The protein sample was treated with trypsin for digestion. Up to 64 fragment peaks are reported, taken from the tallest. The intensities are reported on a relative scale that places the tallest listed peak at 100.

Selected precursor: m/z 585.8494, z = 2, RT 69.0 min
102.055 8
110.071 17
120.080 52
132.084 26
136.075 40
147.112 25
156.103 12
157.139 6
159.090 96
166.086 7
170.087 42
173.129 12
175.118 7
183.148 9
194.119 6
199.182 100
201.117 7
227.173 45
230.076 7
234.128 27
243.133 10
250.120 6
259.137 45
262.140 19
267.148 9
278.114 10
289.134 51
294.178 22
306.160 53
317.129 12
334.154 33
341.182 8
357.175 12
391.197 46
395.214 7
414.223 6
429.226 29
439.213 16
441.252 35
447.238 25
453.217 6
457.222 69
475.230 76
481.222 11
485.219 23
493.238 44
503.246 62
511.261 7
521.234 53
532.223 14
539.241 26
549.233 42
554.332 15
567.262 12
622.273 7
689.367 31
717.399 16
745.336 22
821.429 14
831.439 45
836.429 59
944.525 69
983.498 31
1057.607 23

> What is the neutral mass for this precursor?
1169.684 Da, obtained as 2 × (m/z − 1.00728).

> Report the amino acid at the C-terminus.
Lysine (K)

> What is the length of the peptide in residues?
Residue count: 9.

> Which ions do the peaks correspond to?
y_1 147.112
y_2 294.178
y_3 441.252
y_4 554.332
y_5 717.399
y_6 831.439
y_7 944.525
y_8 1057.607
b_2 227.173
a_2 199.182
int LNY 391.197
immonium F 120.080
immonium Y 136.075

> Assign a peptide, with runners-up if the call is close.
ILLNYIFFK
Certainty: 99%